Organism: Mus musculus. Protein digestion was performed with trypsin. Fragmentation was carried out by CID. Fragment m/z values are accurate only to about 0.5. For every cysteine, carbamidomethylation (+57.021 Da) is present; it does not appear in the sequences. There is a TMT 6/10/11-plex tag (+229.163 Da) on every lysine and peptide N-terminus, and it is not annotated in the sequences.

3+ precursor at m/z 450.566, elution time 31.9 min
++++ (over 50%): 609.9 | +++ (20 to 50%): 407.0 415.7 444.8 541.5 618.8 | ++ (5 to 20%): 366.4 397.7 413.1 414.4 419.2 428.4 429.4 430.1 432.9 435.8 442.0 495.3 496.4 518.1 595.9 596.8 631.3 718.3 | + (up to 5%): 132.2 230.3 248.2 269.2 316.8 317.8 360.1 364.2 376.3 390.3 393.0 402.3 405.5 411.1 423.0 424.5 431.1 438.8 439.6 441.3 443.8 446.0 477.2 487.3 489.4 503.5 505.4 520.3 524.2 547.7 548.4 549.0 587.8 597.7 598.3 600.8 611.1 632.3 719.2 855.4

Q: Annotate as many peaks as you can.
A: 269.2 = y2 +HI, 495.3 = y4 +PE, 248.2 = y4 2+, 316.8 = y5 2+ +H, 390.3 = b1 +C, 631.3 = b3 +LQ, 718.3 = b4 +S, 855.4 = b5 +H, 428.4 = b5 2+, 541.5 = b7 2+ +PE, 609.9 = b8 2+ +H, 407.0 = b8 3+, 419.2 = b5-H2O 2+, 444.8 = precursor-H2O 3+, 496.4 = y4 isotope

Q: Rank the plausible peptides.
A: CLQSHPEHI [99%]

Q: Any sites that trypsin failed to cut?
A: No site was missed.

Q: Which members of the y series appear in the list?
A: y2, y4 and y5.